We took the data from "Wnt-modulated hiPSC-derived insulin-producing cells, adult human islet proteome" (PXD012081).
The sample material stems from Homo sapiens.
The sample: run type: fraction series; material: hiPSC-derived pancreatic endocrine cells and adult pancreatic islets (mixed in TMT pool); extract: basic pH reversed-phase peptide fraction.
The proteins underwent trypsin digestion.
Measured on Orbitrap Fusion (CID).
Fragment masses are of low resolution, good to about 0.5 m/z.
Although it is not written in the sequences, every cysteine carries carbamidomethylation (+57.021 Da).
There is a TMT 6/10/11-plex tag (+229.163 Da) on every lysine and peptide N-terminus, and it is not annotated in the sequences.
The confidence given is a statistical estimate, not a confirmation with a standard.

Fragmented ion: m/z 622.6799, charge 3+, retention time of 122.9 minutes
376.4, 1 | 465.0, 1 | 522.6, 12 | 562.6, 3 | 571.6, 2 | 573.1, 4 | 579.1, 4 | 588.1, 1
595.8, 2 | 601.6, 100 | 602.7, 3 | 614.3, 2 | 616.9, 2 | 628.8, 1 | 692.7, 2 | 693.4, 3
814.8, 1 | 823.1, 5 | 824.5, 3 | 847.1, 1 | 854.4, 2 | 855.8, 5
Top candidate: DILKDLVEM(ox)CR [99%]
Molecular formula: C74[13C]8H142N18[15N]2O24S2
Calculated monoisotopic mass: 1865.0156 Da
Cleavages seen: 2 of 10
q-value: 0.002
Source protein: Vacuolar protein sorting-associated protein 35 (VPS35, Q96QK1)
Location: 128-138
Protein's organism: Homo sapiens
Order not shown by the fragments: D1-D5, V7-R11
Matched peaks:
376.4, 1 "?" | 465.0, 1 "?" | 522.6, 12 "b(5)^2" | 562.6, 3 "?" | 571.6, 2 "?" | 573.1, 4 "?" | 579.1, 4 "b(6)^2" | 588.1, 1 "?"
595.8, 2 "?" | 601.6, 100 "?" | 602.7, 3 "?" | 614.3, 2 "?" | 616.9, 2 "?" | 628.8, 1 "?" | 692.7, 2 "?" | 693.4, 3 "?"
814.8, 1 "?" | 823.1, 5 "?" | 824.5, 3 "?" | 847.1, 1 "?" | 854.4, 2 "?" | 855.8, 5 "?"